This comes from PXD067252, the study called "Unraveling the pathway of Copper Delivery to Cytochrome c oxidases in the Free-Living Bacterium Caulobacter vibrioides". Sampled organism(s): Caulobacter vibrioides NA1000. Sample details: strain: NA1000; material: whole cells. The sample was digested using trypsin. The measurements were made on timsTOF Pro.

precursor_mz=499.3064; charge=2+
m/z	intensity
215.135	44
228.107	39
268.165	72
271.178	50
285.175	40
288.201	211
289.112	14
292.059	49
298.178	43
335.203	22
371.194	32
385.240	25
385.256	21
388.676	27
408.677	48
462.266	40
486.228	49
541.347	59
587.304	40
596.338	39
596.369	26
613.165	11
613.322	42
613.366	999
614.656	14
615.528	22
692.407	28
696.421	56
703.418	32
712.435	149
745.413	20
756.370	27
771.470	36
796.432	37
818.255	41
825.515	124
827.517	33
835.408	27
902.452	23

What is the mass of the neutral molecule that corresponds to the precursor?
From (m/z − 1.00728) × 2 we get 996.598 Da.

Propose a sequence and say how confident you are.
ATLVPLDLR, 99%

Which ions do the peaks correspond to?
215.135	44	unassigned
228.107	39	unassigned
268.165	72	b3-H2O+
271.178	50	y2-NH3+
285.175	40	unassigned
288.201	211	y2+
289.112	14	unassigned
292.059	49	unassigned
298.178	43	y5-H2O++
335.203	22	unassigned
371.194	32	unassigned
385.240	25	b4+
385.256	21	unassigned
388.676	27	unassigned
408.677	48	unassigned
462.266	40	unassigned
486.228	49	unassigned
541.347	59	unassigned
587.304	40	unassigned
596.338	39	y5-NH3+
596.369	26	unassigned
613.165	11	unassigned
613.322	42	unassigned
613.366	999	y5+
614.656	14	unassigned
615.528	22	unassigned
692.407	28	b7-H2O+
696.421	56	unassigned
703.418	32	unassigned
712.435	149	y6+
745.413	20	unassigned
756.370	27	unassigned
771.470	36	unassigned
796.432	37	unassigned
818.255	41	unassigned
825.515	124	y7+
827.517	33	unassigned
835.408	27	unassigned
902.452	23	unassigned